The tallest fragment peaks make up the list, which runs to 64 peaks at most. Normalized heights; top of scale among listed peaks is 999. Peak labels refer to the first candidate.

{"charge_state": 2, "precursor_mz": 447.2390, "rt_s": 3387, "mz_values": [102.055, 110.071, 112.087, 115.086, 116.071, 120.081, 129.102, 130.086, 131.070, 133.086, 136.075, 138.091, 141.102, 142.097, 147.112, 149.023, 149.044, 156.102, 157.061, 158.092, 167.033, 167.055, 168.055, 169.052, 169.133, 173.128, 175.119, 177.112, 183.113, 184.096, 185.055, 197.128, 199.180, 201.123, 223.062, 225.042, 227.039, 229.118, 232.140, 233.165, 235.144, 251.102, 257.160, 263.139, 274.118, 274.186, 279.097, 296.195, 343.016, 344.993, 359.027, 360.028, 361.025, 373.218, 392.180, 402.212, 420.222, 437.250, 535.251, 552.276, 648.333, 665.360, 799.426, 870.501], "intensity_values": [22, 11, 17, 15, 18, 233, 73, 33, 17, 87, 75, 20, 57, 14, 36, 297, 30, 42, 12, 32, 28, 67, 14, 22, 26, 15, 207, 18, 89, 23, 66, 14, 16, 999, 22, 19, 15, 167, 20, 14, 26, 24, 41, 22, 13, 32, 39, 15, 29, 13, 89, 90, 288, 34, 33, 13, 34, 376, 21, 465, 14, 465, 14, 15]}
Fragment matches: imm R-NH3 = 112.087, imm Y = 136.075, y1-NH3 = 158.092, y1 = 175.119, a2 = 201.123, b2 = 229.118, int(YV-CO) = 235.144, int(DY-CO) = 251.102, y2-NH3 = 257.160, int(YV) = 263.139, y2 = 274.186, int(DY) = 279.097, int(IDY) = 392.180, y3-NH3 = 420.222, y3 = 437.250, y4-NH3 = 535.251, y4 = 552.276, y5-NH3 = 648.333, y5 = 665.360
First choice: DLIDYVR
Estimated confidence: 99%
Modified residues: none
Calculated mass: 892.4654 Da
Mass error: -2.2 ppm
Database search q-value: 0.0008
From protein: Nucleolar protein 16 (Nop16, Q9CPT5)
Position in protein: 114-120
Neutral mass: 892.463 Da
Stretches of unproven order: D1-L2

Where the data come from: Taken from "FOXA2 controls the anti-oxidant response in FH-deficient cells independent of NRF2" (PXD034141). The sample is from Mus musculus. The sample: strain: Fh1fl/fl cell line; material: cells; genotype: wild type (Fh1 floxed); time: 48 hours culture; extract: RIME immunoprecipitation, on-bead tryptic digest. The digesting enzyme was trypsin. The spectra come from Q Exactive HF, and fragmentation was by HCD.